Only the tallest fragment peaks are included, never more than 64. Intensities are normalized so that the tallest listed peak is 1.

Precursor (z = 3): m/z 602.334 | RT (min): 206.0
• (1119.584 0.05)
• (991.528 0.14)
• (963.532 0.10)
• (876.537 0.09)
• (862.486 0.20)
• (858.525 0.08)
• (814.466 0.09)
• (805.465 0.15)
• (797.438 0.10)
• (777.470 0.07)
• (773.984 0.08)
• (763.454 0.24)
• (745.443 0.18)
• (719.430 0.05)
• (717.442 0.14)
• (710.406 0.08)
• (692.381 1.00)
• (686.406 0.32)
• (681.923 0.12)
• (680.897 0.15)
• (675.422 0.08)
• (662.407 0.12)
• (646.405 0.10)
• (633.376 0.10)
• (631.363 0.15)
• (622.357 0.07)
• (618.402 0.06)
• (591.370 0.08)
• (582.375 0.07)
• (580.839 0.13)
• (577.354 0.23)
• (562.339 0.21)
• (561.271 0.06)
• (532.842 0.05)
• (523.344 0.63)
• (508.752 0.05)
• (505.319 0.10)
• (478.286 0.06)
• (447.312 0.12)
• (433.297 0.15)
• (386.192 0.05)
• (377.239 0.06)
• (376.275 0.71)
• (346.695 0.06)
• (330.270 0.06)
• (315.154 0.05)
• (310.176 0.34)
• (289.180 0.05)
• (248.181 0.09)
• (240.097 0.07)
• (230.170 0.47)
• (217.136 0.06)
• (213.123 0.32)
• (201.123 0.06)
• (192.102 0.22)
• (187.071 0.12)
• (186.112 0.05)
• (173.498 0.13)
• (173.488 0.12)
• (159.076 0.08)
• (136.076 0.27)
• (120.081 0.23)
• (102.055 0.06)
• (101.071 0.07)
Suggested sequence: [TMT6plex]-FK[Lactyl]DLGEQYFK[TMT6plex]
Confidence: fair, 75%
Other possibilities: anything else [speculative, 25%]
Explained peaks:
* 101.071 = imm. Q
* 102.055 = imm. E
* 120.081 = imm. F
* 136.076 = imm. Y
* 159.076 = int GE-28
* 187.071 = int GE
* 230.170 = tag ion
* 289.180 = b2(2+)
* 346.695 = b3(2+)
* 376.275 = y1
* 377.239 = b1
* 523.344 = y2
* 577.354 = b2
* 686.406 = y3
* 692.381 = b3
* 777.470 = a4
* 797.438 = y4-17
* 805.465 = b4
* 814.466 = y4
* 862.486 = b5
* 963.532 = a6
* 991.528 = b6
* 1119.584 = b7

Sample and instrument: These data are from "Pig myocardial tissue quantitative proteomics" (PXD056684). Derived from Sus scrofa domesticus. Sample conditions: strain: Large White; material: myocardial tissue. Proteins were proteolysed with trypsin. Acquisition details: instrument Orbitrap Fusion, fragmentation HCD.